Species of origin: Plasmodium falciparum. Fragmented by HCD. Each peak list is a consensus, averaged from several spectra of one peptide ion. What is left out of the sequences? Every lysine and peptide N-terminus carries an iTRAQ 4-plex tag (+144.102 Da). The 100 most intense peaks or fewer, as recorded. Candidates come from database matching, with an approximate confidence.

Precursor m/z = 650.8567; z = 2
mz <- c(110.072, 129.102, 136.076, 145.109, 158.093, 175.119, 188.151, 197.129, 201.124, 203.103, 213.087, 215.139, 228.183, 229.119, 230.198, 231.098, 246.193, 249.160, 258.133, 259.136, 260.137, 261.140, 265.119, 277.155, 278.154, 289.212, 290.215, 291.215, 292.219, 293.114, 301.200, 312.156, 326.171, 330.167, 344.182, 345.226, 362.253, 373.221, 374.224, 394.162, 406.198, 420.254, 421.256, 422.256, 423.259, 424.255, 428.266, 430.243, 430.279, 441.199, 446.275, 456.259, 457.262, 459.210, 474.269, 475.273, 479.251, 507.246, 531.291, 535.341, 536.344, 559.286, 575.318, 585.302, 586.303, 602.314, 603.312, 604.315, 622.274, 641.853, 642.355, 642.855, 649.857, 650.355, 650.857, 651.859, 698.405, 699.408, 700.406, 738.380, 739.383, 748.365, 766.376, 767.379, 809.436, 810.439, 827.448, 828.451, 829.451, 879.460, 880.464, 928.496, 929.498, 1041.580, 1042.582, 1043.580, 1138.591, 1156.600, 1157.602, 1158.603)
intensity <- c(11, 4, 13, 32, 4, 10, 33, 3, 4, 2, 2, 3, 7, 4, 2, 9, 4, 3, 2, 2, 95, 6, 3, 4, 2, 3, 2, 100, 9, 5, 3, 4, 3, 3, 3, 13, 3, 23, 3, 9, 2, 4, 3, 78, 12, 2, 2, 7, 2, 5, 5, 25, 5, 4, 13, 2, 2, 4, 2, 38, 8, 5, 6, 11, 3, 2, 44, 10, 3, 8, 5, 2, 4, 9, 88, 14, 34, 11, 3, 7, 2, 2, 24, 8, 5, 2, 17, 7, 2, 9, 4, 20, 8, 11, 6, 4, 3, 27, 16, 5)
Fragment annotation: 291.22 -> y1 +K, 422.26 -> y2 +M, 535.34 -> y3 +L, 698.41 -> y4 +Y, 827.45 -> y5 +E, 928.50 -> y6 +T, 1041.58 -> y7 +L, 260.14 -> b1 +D, 373.22 -> b2 +L, 474.27 -> b3 +T, 603.31 -> b4 +E, 766.38 -> b5 +Y, 879.46 -> b6 +L, 809.44 -> y5-H2O, 456.26 -> b3-H2O, 585.30 -> b4-H2O, 748.37 -> b5-H2O, 345.23 -> a2, 446.28 -> a3, 575.32 -> a4, 738.38 -> a5, 641.85 -> p-H2O^2+, 650.86 -> p^2+, 197.13 -> internal LT-H2O, 203.10 -> internal TE-CO, 213.09 -> internal TE-H2O, 215.14 -> internal LT, 231.10 -> internal TE, 249.16 -> internal YL-CO, 265.12 -> internal EY-CO, 277.16 -> internal YL, 293.11 -> internal EY, 326.17 -> internal LTE-H2O, 344.18 -> internal LTE, 394.16 -> internal TEY, 406.20 -> internal EYL, 507.25 -> internal LTEY, 136.08 -> imm. Y, 145.11 -> intact tag, 261.14 -> b1 isotope, 292.22 -> y1 isotope, 374.22 -> b2 isotope, 423.26 -> y2 isotope, 457.26 -> b3-H2O isotope, 475.27 -> b3 isotope, 536.34 -> y3 isotope, 586.30 -> b4-H2O isotope, 604.32 -> b4 isotope, 642.36 -> p-H2O^2+ isotope, 642.86 -> p-H2O^2+ 2nd isotope, 699.41 -> y4 isotope, 700.41 -> y4 2nd isotope, 739.38 -> a5 isotope, 767.38 -> b5 isotope, 810.44 -> y5-H2O isotope, 828.45 -> y5 isotope, 829.45 -> y5 2nd isotope, 880.46 -> b6 isotope, 929.50 -> y6 isotope, 1042.58 -> y7 isotope, 1043.58 -> y7 2nd isotope
Rank 1: DLTEYLMK (99%)
Modifications: only the fixed ones; Molecular formula: C53[13C]6H97N11[15N]2O17S; Matched intensity: 80%; Bond coverage: 7 of 7; Source protein: Actin-1 (ACT1, Q8I4X0); Organism: Plasmodium falciparum